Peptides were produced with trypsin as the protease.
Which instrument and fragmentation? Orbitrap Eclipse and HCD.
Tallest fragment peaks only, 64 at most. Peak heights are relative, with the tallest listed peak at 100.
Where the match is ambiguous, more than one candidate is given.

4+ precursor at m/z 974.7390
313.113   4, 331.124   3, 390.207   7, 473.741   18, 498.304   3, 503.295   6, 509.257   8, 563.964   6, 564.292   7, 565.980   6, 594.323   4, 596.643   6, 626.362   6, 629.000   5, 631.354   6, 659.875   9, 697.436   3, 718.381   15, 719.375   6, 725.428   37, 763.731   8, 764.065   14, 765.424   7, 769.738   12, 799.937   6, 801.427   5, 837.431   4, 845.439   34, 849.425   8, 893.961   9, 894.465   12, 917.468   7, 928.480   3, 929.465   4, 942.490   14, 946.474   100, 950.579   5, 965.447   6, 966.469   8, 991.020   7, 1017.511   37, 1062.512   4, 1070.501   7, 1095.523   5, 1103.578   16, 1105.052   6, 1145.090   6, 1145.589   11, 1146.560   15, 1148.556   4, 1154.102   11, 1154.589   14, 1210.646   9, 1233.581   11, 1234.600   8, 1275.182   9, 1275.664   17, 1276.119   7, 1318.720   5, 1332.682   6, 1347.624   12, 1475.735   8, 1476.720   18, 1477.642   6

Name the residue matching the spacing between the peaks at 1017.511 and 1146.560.
The residue mass of glutamate (E) is 129.043, which matches the gap of 129.049.

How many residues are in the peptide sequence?
Its length is 35 residues.

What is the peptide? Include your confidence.
RVEIQVPKPAEAPNC[Carbamidomethyl]PPPPQTLENSEAPMSQLQSR [confident]

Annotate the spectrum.
946.474 is y8; 1017.511 is y9; 725.428 is b6; 845.439 is b15²⁺; 473.741 is y8²⁺; 1103.578 is b20²⁺; 718.381 is y6; 1146.560 is y10; 942.490 is b17²⁺; 769.738 is b21³⁺; 1347.624 is y12; 894.465 is b16²⁺+i; 1145.589 is b21-NH3²⁺; 1154.102 is b21²⁺; 1233.581 is y11; 893.961 is b16²⁺; 1275.182 is b23²⁺; 1210.646 is b22²⁺; 659.875 is b12²⁺; 1475.735 is b27²⁺; 849.425 is y7; 509.257 is y9²⁺; 390.207 is y3; 991.020 is b18²⁺; 917.468 is b25³⁺; 765.424 is b14²⁺; 503.295 is y4; 626.362 is b5; 1145.090 is b21-H2O²⁺; 631.354 is y5; 563.964 is b15³⁺; 1095.523 is y20-NH3²⁺; 950.579 is b8; 929.465 is y8-NH3; 594.323 is int(PKPAEA); 313.113 is int(ENS-H2O); 331.124 is int(ENS); 697.436 is a6; 498.304 is b4; 928.480 is y8-H2O

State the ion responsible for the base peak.
The peak at m/z 946.474 is assigned to y8, which represents the last 8 residues (PMSQLQSR), charge 1+.